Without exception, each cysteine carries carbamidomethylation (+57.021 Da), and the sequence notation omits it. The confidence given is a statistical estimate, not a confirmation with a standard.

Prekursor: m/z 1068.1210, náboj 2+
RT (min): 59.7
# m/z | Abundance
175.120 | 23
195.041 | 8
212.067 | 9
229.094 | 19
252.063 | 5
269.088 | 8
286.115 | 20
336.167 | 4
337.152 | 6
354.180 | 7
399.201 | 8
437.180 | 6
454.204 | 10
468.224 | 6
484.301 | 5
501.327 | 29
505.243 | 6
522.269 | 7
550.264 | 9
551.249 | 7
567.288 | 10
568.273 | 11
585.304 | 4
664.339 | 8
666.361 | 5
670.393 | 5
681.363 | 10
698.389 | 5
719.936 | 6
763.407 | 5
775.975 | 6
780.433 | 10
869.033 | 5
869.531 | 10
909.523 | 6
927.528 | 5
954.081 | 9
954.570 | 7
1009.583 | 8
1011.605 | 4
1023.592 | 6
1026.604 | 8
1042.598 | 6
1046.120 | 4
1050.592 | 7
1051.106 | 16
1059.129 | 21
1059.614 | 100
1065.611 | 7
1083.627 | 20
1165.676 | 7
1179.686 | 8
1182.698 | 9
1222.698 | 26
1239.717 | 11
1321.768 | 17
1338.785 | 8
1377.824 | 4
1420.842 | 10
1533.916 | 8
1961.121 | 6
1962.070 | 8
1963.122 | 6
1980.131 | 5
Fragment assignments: 175.120 is y1; 501.327 is y4; 1026.604 is y9; 1083.627 is y10; 1182.698 is y11; 1239.717 is y12; 1338.785 is y13; 775.975 is y15++; 869.033 is y17++; 954.081 is y19++; 229.094 is b2; 286.115 is b3; 399.201 is b4; 585.304 is b6; 698.389 is b7; 1961.121 is b20; 484.301 is y4-NH3; 1009.583 is y9-NH3; 1065.611 is y10-H2O; 1165.676 is y11-NH3; 1222.698 is y12-NH3; 1321.768 is y13-NH3; 1420.842 is y14-NH3; 1533.916 is y15-NH3; 212.067 is b2-NH3; 269.088 is b3-NH3; 468.224 is b5-H2O; 567.288 is b6-H2O; 568.273 is b6-NH3; 681.363 is b7-NH3; 780.433 is b8-NH3; 670.393 is a7; 1059.129 is precursor-H2O++; 1059.614 is precursor-NH3++; 869.531 is y17++ iso1
Putative peptide: NNGISVLVVGVGPVLSEGLRR, probability 0.99
Mods: none
Elemental formula: C93H163N29O28
Calculated mass: 2134.2222 Da
Neutral mass: 2134.227 Da
Order not fixed by the main ion series: S5-V6, P13-E17, G18-R20

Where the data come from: Organism of origin: Homo sapiens. Proteins were cut into peptides with trypsin. The technique used to fragment the peptides was HCD.